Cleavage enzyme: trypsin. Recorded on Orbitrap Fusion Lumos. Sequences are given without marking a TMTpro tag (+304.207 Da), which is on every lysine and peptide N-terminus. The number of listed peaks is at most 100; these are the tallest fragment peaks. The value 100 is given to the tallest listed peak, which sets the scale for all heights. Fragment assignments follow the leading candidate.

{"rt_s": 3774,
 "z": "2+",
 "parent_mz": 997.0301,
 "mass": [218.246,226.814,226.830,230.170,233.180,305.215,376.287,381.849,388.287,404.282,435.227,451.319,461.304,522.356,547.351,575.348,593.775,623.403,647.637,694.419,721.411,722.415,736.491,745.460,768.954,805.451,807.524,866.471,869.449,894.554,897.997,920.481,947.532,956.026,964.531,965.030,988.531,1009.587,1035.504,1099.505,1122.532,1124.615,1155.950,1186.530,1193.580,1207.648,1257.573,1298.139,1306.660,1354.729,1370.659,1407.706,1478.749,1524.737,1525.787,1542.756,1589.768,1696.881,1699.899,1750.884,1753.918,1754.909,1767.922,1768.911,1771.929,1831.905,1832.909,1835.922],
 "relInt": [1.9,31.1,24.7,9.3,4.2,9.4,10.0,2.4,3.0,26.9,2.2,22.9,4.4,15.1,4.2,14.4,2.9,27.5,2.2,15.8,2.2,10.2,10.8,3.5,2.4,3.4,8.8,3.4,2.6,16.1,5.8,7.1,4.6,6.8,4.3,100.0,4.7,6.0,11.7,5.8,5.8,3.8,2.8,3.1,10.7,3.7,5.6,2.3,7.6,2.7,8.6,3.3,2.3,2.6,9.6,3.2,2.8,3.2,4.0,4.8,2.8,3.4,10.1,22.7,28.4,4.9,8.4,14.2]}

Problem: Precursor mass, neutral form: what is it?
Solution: 1992.046 Da, which is the difference m/z − 1.00728 multiplied by 2.

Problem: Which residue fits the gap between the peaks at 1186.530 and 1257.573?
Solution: A gap of 71.043 fits alanine (A), residue mass 71.037.

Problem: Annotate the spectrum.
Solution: 451.32 = y1 +K, 522.36 = y2 +A, 623.40 = y3 +T, 736.49 = y4 +I, 807.52 = y5 +A, 894.55 = y6 +S, 1009.59 = y7 +D, 1124.62 = y8 +D, 1589.77 = y12, 404.28 = b1 +V, 461.30 = b2 +G, 575.35 = b3 +N, 722.42 = b4 +F, 869.45 = b5 +M[+15.9949], 1099.51 = b7 +DD, 1186.53 = b8 +S, 1257.57 = b9 +A, 1370.66 = b10 +I, 1542.76 = b12 +TA, 1207.65 = y9-CH4SO, 1525.79 = y12-CH4SO, 805.45 = b5-CH4SO, 920.48 = b6-CH4SO, 1035.50 = b7-CH4SO, 1122.53 = b8-CH4SO, 1193.58 = b9-CH4SO, 1306.66 = b10-CH4SO, 1407.71 = b11-CH4SO, 1478.75 = b12-CH4SO, 1524.74 = b12-H2O, 376.29 = a1, 547.35 = a3, 694.42 = a4, 965.03 = precursor-CH4SO++, 305.22 = whole tag

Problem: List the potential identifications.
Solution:
* VGNFM[+15.9949]DDSAITAK (confidence 0.99)

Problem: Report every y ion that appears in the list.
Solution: y1, y2, y3, y4, y5, y6, y7, y8 and y12.

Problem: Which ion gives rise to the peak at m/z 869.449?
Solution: m/z 869.449 is due to b5, that is, the first 5 residues (VGNFM), charge 1+.

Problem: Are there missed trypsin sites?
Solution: None were missed.

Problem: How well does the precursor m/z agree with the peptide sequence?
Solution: m/z (calc) = 997.0314; error = -1.3 ppm.